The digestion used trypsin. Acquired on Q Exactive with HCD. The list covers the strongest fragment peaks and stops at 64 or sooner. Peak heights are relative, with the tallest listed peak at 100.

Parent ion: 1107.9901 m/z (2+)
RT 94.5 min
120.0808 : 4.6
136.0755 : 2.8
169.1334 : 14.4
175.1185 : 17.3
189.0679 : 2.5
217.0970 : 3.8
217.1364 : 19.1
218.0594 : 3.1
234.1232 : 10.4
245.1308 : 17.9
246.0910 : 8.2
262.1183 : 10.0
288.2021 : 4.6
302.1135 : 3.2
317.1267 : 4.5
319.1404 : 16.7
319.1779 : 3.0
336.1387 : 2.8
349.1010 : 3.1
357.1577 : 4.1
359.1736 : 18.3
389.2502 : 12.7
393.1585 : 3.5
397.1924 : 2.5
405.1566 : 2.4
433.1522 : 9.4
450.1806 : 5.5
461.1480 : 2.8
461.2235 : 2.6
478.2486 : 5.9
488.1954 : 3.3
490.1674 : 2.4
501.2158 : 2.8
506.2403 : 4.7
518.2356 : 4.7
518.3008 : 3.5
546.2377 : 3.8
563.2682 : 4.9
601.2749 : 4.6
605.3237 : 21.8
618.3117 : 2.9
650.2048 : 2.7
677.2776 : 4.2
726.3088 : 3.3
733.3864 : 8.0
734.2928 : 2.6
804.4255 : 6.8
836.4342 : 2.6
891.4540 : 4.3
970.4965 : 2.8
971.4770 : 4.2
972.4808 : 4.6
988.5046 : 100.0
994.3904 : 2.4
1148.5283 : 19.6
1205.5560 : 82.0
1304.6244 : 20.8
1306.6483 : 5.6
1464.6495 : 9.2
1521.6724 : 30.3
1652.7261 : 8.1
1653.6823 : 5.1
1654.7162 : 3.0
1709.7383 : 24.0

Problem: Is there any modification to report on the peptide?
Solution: Yes, namely carbamidomethylation on C8 and carbamidomethylation on C11.

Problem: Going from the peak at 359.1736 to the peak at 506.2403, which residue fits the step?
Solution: The spacing comes out at 147.0667. That corresponds to phenylalanine (F), residue mass 147.0684.

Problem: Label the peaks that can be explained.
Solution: 175.1185 y1 +R, 288.2021 y2 +L, 389.2502 y3 +T, 518.3008 y4 +E, 605.3237 y5 +S, 733.3864 y6 +Q, 804.4255 y7 +A, 891.4540 y8 +S, 988.5046 y9 +P, 1148.5283 y10 +C(cam), 1205.5560 y11 +G, 1304.6244 y12 +V, 1464.6495 y13 +C(cam), 1521.6724 y14 +G, 1652.7261 y15 +M, 1709.7383 y16 +G, 245.1308 b2 +LM, 359.1736 b3 +N, 506.2403 b4 +F, 563.2682 b5 +G, 970.4965 y9-H2O, 971.4770 y9-NH3, 546.2377 b5-NH3, 677.2776 b6-NH3, 734.2928 b7-NH3, 217.1364 a2, 478.2486 a4, 189.0679 internal GM, 218.0594 internal GC(cam), 234.1232 internal NF-CO, 246.0910 internal MN, 262.1183 internal NF, 317.1267 internal GC(cam)V, 319.1404 internal NFG, 336.1387 internal FGM, 349.1010 internal MGC(cam), 393.1585 internal MNF, 450.1806 internal MNFG, 120.0808 F immonium, 972.4808 y9-NH3 iso1

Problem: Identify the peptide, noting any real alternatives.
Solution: LMNFGMGC(cam)VGC(cam)PSAQSETLR 99%

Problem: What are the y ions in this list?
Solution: y1, y2, y3, y4, y5, y6, y7, y8, y9, y10, y11, y12, y13, y14, y15 and y16.

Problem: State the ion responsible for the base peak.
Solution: For m/z 988.5046, the assignment is y9: the last 9 residues (PSAQSETLR), charge 1+.

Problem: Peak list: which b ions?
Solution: b2, b3, b4 and b5.

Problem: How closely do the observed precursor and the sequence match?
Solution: Theoretical m/z 1107.9918; mass error -1.5 ppm.